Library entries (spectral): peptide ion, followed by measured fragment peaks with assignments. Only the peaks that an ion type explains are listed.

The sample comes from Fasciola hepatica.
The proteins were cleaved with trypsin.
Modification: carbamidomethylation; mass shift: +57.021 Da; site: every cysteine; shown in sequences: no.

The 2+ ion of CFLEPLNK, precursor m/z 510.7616
> 120.080, 17 imm F
> 133.045, 18 a1
> 261.159, 35 y2
> 280.107, 72 a2
> 421.197, 17 b3
> 471.292, 61 y4
> 501.755, 33 parent-H2O 2+
> 582.322, 22 y5-H2O
> 600.336, 33 y5
> 713.423, 100 y6
ID confidence: 98%

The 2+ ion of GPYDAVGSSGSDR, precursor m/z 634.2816
> 129.113, 12 imm R
> 155.079, 11 b2
> 175.120, 9 y1
> 318.147, 13 b3
> 433.166, 18 b4
> 504.211, 14 b5
> 521.236, 8 y5
> 575.283, 9 a6
> 603.288, 23 b6
> 608.270, 12 y6
> 625.274, 21 parent-H2O 2+
> 665.279, 71 y7
> 764.364, 49 y8
> 835.403, 20 y9
> 950.410, 40 y10
> 1113.484, 19 y11
> 1267.556, 100 parent
ID confidence: 99%